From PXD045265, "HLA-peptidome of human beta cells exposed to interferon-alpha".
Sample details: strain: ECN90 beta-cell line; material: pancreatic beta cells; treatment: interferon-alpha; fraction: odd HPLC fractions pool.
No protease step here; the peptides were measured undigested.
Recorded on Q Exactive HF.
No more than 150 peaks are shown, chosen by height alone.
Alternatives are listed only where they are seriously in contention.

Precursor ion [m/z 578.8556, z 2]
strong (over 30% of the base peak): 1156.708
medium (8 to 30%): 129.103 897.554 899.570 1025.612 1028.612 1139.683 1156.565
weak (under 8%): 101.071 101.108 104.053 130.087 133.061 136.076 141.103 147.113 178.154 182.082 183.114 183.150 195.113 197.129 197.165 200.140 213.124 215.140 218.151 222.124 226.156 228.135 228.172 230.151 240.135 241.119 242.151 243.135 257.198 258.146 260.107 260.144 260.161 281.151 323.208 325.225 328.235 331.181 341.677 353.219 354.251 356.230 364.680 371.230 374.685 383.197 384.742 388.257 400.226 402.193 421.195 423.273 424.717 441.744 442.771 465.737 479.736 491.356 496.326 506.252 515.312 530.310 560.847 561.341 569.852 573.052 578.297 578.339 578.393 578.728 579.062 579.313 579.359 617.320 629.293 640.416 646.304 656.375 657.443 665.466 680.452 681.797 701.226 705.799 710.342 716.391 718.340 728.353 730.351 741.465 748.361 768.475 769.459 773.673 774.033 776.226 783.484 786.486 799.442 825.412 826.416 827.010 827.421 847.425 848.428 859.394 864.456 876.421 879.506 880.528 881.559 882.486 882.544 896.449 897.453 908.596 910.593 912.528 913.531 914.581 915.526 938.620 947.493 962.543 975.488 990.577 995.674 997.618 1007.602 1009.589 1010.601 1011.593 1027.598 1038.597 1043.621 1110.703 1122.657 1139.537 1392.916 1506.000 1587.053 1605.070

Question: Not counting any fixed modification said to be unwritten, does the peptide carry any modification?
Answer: No, nothing to report.

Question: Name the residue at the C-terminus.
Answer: Leucine or isoleucine, written L/I.

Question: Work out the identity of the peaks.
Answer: y2+ +QL (260.161), y3+ +K (388.257), y5+ +RL (657.443), y6+ +E (786.486), y7+ +I (899.570), y8+ +E (1028.612), b2+ +KE (258.146), b3+ +I (371.230), b5+ +ER (656.375), b6+ +L (769.459), b7+ +K (897.554), b8+ +Q (1025.612), y2-H2O+ (242.151), y2-NH3+ (243.135), y5-NH3+ (640.416), y6-H2O+ (768.475), y6-H2O++ (384.742), y7-H2O+ (881.559), y7-NH3+ (882.544), y8-NH3+ (1011.593), b2-H2O+ (240.135), b2-NH3+ (241.119), b3-H2O+ (353.219), b7-NH3+ (880.528), b8-H2O+ (1007.602), a1+ (101.108), a2+ (230.151), a6+ (741.465), a8+ (997.618), prec-H2O++ (569.852), prec+ (1156.708), Imm-Q (101.071)

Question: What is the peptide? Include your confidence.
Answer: KEIERLKQL
Conf.: very strong, 99%

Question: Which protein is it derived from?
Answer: Desmoplakin (DSP, P15924), residues 1481 to 1489.

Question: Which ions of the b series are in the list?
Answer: b2, b3, b5, b6, b7 and b8.

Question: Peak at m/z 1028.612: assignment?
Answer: The signal at m/z 1028.612 corresponds to y8+, namely the last 8 residues (EIERLKQL), charge 1+.

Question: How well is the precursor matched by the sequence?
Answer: The theoretical m/z is 578.8561, which gives an error of -0.8 ppm.